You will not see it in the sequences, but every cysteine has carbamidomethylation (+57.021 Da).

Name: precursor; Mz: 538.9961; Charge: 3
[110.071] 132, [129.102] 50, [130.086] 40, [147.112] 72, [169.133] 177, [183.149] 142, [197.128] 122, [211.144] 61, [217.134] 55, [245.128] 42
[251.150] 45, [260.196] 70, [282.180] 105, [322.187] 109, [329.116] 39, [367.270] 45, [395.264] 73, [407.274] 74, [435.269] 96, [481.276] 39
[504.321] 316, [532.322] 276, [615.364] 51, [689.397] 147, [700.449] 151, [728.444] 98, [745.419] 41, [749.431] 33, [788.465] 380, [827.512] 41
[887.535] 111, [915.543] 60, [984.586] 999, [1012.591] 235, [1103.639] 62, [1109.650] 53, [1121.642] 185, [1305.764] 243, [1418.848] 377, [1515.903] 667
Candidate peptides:
  VPLALHPVVGQPFLK [0.99]
PTMs: none; Elemental formula: C79H127N19O17; Calculated monoisotopic mass: 1613.9657 Da; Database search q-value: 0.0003; Order taken from the database: A4-L5, G10-Q11, P12-F13
Annotation:
110.071,immonium H
129.102,y1-H2O
130.086,y1-NH3
147.112,y1
169.133,a2
183.149,PL-CO internal
197.128,b2
211.144,PL internal
217.134,PF-CO internal
245.128,PF internal
251.150,LH internal
260.196,y2
282.180,PLA internal
322.187,ALH internal
395.264,PLAL internal
435.269,LALH internal
481.276,PVVGQ internal
504.321,y4
532.322,PLALH internal
689.397,y6
700.449,a7
728.444,b7
788.465,y7
827.512,b8
887.535,y8
984.586,y9
1121.642,y10
1305.764,y12
1418.848,y13
1515.903,y14

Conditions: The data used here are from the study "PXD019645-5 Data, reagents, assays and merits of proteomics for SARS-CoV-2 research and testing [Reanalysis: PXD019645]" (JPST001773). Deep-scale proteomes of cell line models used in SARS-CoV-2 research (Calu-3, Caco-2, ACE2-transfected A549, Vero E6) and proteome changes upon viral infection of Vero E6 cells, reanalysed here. enzyme=trypsin. Measurements were performed with Orbitrap Fusion Lumos as the instrument.